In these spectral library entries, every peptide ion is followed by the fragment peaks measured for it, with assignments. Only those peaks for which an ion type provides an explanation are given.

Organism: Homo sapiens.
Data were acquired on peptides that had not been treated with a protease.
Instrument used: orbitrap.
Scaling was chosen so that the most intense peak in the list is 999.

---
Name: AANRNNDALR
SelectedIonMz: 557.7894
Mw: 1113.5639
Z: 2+
x: [143.082, 157.134, 158.093, 175.119, 185.129, 271.177, 288.204, 359.241, 413.227, 474.268, 478.240, 527.269, 548.785, 549.278, 571.286, 588.311, 641.313, 702.355, 739.314, 756.340, 799.386, 810.351, 827.378, 841.430, 912.467, 940.462, 955.473, 1026.511, 1043.538, 1114.573]
rel_int: [43, 13, 43, 194, 12, 24, 15, 179, 22, 21, 19, 14, 15, 57, 10, 39, 19, 109, 49, 431, 13, 29, 154, 65, 120, 65, 85, 25, 12, 999]
label: ["b2", "AL-CO internal", "y1-NH3", "y1", "AL internal", "y2-NH3", "y2", "y3", "b4", "y4", "y8-NH3^2", "b5", "p-H2O^2", "p-NH3^2", "y5-NH3", "y5", "b6", "y6", "b7-NH3", "b7", "a8", "b8-NH3", "b8", "y7-NH3", "a9", "b9", "y8-NH3", "y9-NH3", "y9", "p"]
Certainty: high, 99%